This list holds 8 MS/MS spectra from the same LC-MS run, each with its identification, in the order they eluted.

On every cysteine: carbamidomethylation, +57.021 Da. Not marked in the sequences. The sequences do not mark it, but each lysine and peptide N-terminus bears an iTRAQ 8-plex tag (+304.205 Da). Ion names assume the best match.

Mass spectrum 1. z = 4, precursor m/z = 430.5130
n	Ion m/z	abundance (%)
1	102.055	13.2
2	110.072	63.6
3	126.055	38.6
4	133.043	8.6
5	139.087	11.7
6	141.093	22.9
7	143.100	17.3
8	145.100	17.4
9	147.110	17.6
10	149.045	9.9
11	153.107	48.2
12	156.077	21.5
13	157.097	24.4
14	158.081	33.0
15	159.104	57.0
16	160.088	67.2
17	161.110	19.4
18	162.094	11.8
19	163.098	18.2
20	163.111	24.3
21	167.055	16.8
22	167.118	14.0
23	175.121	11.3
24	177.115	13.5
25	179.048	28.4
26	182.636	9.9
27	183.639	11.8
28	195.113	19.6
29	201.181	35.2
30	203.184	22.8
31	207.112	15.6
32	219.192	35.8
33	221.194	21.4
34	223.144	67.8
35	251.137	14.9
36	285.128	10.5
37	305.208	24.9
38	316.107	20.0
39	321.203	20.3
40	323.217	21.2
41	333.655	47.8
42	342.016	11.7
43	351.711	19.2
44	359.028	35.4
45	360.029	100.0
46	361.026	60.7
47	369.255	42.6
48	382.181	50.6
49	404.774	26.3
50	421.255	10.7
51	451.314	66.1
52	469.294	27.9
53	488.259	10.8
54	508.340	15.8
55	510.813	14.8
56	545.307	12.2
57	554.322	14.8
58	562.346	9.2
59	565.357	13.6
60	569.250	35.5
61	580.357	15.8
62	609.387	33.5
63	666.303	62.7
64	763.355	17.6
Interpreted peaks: 451.31 (y1), 369.26 (b1^2+), 469.29 (b3^2+), 404.77 (b2^2+), 305.21 (whole tag), 580.36 (y2), 510.81 (b4-H2O^2+), 102.06 (imm E), 562.35 (y2-H2O)
Top hit: KAETTEK
Probability correct: 90%
Mods: only the fixed ones | Formula: C54[13C]21H131N18[15N]3O23 | Neutral mass: 1718.023 Da | Stretches of unproven order: none

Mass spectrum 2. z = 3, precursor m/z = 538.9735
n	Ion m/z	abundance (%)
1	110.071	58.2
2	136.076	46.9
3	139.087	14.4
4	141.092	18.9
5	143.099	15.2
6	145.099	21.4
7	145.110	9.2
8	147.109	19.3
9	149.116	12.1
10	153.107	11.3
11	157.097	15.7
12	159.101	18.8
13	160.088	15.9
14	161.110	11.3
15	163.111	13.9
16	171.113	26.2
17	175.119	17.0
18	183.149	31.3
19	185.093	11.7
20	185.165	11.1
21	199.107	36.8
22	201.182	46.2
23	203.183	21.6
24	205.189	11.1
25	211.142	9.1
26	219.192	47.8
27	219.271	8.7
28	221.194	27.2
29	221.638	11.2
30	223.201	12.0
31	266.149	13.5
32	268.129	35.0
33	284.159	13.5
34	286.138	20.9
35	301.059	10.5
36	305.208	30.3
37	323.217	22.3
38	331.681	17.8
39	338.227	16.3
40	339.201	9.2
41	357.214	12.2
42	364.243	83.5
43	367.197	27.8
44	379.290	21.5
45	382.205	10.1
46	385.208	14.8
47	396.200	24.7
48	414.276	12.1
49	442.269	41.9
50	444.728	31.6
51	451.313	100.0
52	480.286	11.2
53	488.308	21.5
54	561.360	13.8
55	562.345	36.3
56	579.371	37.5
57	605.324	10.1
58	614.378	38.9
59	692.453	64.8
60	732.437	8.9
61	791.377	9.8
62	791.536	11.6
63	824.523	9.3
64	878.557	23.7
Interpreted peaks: 451.31 (y1), 110.07 (imm H), 136.08 (imm Y), 442.27 (b1), 614.38 (y2), 444.73 (b5^2+), 305.21 (whole tag), 396.20 (b4^2+), 331.68 (b3^2+), 414.28 (a1), 221.64 (b1^2+), 605.32 (b2), 824.52 (y4)
Top hit: HYGEPIYK
Probability correct: 99%
Mods: only the fixed ones | Formula: C62[13C]14H115N17[15N]2O19 | Neutral mass: 1613.899 Da | Stretches of unproven order: none

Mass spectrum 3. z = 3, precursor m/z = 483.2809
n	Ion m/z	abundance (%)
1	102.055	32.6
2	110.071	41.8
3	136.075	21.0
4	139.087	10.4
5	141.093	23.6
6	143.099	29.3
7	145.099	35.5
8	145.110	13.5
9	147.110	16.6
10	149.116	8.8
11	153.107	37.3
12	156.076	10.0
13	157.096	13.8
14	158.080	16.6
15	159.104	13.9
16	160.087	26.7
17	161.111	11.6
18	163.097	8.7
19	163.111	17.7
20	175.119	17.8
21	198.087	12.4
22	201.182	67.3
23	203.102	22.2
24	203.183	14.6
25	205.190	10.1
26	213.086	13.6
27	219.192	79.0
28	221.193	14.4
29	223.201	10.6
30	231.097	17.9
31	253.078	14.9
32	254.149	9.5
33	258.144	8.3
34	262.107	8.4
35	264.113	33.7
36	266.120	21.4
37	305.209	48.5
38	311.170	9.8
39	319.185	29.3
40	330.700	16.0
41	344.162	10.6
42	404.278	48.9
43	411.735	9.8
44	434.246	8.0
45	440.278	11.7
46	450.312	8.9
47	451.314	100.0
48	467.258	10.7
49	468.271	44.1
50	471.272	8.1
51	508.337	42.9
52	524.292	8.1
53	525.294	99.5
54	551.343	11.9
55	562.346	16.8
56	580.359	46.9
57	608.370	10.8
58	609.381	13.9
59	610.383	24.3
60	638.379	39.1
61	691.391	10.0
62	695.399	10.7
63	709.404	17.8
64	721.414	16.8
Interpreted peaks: 451.31 (y1), 525.29 (b2), 305.21 (whole tag), 580.36 (y2), 468.27 (b1), 638.38 (b3), 102.06 (imm E), 610.38 (a3), 136.08 (imm Y), 709.40 (y3), 562.35 (y2-H2O), 721.41 (b4-H2O), 440.28 (a1), 691.39 (y3-H2O)
Top hit: YGLTEEK
Probability correct: 99%
Mods: only the fixed ones | Formula: C51[13C]14H106N14[15N]2O20 | Neutral mass: 1446.821 Da | Stretches of unproven order: none

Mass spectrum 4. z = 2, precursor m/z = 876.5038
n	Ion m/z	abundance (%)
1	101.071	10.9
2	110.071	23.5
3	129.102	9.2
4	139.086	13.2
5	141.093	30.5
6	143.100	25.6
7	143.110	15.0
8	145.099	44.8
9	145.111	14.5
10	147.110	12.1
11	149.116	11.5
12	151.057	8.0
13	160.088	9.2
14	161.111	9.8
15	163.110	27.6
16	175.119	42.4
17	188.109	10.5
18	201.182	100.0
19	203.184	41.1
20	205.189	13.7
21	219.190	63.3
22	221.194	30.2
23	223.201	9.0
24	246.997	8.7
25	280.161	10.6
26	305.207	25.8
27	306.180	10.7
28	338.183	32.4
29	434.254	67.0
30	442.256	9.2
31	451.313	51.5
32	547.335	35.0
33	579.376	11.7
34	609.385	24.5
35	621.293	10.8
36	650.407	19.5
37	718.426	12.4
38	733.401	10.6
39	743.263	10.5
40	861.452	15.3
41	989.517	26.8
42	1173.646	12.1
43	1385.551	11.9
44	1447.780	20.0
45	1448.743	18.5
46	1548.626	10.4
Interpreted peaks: 434.25 (b1), 451.31 (y1), 547.34 (b2), 989.52 (b6), 650.41 (y3), 861.45 (b5), 1173.65 (b8), 579.38 (y2), 101.07 (imm Q), 733.40 (b4)
Top hit: ELGEQQLAQK
Probability correct: 99%
Mods: only the fixed ones | Formula: C62[13C]14H130N20[15N]2O24 | Neutral mass: 1750.993 Da | Stretches of unproven order: G3-E4

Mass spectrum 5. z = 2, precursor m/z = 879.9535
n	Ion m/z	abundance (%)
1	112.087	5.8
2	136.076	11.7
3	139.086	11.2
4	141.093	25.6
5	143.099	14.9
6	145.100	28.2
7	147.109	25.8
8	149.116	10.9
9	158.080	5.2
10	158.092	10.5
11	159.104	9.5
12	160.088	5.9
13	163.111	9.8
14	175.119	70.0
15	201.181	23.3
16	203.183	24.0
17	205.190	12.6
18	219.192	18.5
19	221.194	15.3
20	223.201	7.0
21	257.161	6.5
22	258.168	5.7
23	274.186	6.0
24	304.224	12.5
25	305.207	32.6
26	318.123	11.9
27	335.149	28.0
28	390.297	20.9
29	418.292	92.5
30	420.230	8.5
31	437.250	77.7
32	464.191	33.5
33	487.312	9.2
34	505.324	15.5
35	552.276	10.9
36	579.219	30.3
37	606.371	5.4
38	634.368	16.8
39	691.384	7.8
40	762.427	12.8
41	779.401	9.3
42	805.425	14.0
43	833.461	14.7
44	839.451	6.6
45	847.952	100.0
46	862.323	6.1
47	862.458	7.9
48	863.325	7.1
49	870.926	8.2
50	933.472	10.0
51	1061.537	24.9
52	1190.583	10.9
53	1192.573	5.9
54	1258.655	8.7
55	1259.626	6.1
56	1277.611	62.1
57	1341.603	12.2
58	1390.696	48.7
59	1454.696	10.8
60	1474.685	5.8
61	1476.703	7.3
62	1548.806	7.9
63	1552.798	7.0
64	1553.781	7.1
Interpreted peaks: 847.95 (p-CH4SO^2+), 418.29 (b1), 437.25 (y3), 175.12 (y1), 1277.61 (y12-CH4SO), 1061.54 (y10-CH4SO), 390.30 (a1), 634.37 (b3), 505.32 (b2), 833.46 (b6), 762.43 (b5), 1341.60 (y12), 136.08 (imm Y), 1190.58 (b9-NH3), 552.28 (y4), 158.09 (y1-NH3), 933.47 (y8-CH4SO), 779.40 (y6), 487.31 (b2-H2O), 1258.66 (b10-CH4SO), 691.38 (b4), 257.16 (y2-NH3), 274.19 (y2), 112.09 (imm R-NH3), 606.37 (a3)
Top hit: ISEGAAM[Oxidation]QVDYVR
Probability correct: 99%
Mods: oxidation on M7 | Formula: C68[13C]7H123N20[15N]O25S | Neutral mass: 1757.892 Da | Stretches of unproven order: Q8-V9

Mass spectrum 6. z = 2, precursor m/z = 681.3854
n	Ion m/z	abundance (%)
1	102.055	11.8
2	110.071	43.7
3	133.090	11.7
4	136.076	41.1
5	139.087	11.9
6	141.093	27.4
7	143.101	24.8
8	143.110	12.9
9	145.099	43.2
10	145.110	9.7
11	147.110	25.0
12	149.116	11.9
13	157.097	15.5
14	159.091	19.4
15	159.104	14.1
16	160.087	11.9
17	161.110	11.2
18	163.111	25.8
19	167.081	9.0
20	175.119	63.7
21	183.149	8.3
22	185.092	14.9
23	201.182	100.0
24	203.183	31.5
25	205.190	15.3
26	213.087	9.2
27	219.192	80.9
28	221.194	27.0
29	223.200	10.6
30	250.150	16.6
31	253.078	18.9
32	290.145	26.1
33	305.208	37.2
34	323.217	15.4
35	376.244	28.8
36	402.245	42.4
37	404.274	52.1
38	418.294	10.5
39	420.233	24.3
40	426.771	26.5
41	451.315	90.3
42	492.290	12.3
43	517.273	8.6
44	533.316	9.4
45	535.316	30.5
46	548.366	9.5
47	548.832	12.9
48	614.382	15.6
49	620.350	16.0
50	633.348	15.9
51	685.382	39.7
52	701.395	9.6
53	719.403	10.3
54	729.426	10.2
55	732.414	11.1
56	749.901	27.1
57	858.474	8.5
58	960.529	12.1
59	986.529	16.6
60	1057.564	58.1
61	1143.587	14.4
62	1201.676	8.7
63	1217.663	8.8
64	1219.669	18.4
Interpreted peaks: 175.12 (y1), 402.25 (y3), 376.24 (b1), 986.53 (y8), 633.35 (b3), 960.53 (b6), 102.06 (imm E), 732.41 (b4), 729.43 (y6), 517.27 (y4), 858.47 (y7)
Top hit: AQEVLDQVR
Probability correct: 90%
Mods: only the fixed ones | Formula: C51[13C]7H100N17[15N]O19 | Neutral mass: 1360.756 Da | Stretches of unproven order: Q7-V8

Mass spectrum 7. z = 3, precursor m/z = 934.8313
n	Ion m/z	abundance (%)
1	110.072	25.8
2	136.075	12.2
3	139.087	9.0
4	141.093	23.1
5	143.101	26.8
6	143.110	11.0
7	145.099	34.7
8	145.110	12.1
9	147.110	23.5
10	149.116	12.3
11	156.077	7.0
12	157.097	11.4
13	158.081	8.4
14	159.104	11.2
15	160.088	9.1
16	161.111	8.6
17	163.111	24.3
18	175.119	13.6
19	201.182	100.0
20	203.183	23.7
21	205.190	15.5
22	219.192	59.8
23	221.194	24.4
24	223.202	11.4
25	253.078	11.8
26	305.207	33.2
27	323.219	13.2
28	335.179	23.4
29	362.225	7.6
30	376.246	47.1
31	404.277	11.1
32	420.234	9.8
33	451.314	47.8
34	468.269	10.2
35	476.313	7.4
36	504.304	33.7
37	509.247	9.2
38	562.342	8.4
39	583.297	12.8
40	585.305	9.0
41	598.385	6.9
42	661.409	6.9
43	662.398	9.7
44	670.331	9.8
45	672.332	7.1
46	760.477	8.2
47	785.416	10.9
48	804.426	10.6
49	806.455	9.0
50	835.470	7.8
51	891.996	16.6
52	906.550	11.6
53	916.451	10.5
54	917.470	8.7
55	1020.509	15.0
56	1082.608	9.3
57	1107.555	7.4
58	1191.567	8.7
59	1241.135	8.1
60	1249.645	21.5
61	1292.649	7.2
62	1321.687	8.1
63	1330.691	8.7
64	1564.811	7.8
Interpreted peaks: 451.31 (y1), 376.25 (b1), 504.30 (b2), 892.00 (y13^2+), 1020.51 (b6), 136.08 (imm Y), 804.43 (b4), 662.40 (a3), 1082.61 (y7), 806.46 (y11^2+), 1191.57 (b8), 476.31 (a2), 598.39 (y2)
Top hit: AQWNTDGNPLYRPATNTFK
Probability correct: 90%
Mods: only the fixed ones | Formula: C112[13C]14H192N34[15N]2O36 | Neutral mass: 2801.472 Da | Stretches of unproven order: W3-N4, T5-D6, G7-N8, P9-R12, P13-T17

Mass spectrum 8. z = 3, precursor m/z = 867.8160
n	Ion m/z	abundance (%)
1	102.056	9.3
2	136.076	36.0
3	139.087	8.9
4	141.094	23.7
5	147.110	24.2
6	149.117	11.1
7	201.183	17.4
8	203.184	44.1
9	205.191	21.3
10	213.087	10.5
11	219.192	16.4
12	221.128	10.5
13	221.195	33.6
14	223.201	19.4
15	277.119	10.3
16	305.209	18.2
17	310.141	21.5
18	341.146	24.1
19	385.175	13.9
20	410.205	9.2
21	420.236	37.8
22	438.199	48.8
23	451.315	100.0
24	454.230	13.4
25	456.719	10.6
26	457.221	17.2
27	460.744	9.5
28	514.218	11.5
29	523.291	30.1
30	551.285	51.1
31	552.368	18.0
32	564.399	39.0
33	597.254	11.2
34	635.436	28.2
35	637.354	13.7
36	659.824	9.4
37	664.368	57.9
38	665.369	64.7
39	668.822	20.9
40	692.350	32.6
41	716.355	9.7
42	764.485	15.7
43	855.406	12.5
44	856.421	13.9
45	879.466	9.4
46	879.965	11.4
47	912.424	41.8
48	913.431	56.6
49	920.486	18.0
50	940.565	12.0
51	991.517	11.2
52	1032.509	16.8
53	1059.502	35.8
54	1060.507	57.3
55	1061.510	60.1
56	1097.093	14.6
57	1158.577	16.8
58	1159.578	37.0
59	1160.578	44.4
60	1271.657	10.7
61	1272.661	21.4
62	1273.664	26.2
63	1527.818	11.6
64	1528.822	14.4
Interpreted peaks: 451.32 (y1), 552.37 (y2), 920.49 (b5), 940.57 (y6), 991.52 (b6), 102.06 (imm E)
Top hit: ELCNVAEDTIIVTSSLTK
Probability correct: 90%
Mods: only the fixed ones | Formula: C98[13C]14H193N27[15N]2O38S | Neutral mass: 2600.426 Da | Stretches of unproven order: E1-V5, E7-V12, T13-L16

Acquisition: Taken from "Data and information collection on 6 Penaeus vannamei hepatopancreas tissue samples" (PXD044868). The sample derives from Penaeus vannamei. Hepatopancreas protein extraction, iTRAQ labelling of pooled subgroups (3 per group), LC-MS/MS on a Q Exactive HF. The sample: material: hepatopancreas; treatment: white spot syndrome virus infection; time: 12 h post infection. Digestion protease: trypsin. Spectrometer: Q Exactive HF.